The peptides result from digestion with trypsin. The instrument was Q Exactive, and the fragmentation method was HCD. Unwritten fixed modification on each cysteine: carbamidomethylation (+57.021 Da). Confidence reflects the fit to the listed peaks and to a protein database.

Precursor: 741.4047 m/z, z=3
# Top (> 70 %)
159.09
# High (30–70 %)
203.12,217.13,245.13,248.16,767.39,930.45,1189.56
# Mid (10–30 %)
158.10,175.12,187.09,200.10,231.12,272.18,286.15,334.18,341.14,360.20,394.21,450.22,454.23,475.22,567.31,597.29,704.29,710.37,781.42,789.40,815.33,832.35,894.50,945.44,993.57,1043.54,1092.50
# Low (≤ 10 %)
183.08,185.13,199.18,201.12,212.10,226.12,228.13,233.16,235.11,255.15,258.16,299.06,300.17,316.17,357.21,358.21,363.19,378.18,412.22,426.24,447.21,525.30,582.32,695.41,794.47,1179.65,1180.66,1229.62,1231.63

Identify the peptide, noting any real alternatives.
AQKPNELIVWLYGLFSDTK - 99%

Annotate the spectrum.
imm(W) 159.09, y8+ 930.45, y7+ 767.39, y2+ 248.16, y5+ 597.29, y4+ 450.22, b7+ 781.42, int. PNE 341.14, int. PNEL 454.23, b8+ 894.50, int. LYG 334.18, int. PNELI 567.31, y9+ 1043.54, y6+ 710.37, b9+ 993.57, b2+ 200.10, y3+ 363.19, y10+ 1229.62, b10+ 1179.65, b2-NH3+ 183.08

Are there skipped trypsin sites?
No, none.

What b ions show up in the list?
b2, b7, b8, b9 and b10.

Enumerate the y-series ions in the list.
y2, y3, y4, y5, y6, y7, y8, y9 and y10.